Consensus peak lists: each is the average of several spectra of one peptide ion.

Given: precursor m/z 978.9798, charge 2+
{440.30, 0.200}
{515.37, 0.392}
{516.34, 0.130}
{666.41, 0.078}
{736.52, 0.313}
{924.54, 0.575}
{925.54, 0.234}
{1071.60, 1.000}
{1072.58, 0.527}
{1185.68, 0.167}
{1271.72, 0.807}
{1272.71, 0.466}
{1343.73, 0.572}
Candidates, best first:
1. ASDLDIASIFGMGFPPYR, 60%
2. something else, 40%
Peak assignments: y4-NH3 at 515.37 | y4-NH3 iso1 at 516.34 | y6 at 736.52 | y8 at 924.54 | y8 iso1 at 925.54 | y9 at 1071.60 | y9 iso1 at 1072.58 | y11 at 1271.72 | y11 iso1 at 1272.71

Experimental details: The sample is from Zea mays. Fragmentation was carried out by HCD. The fragment scans are low resolution (about ±0.5 m/z).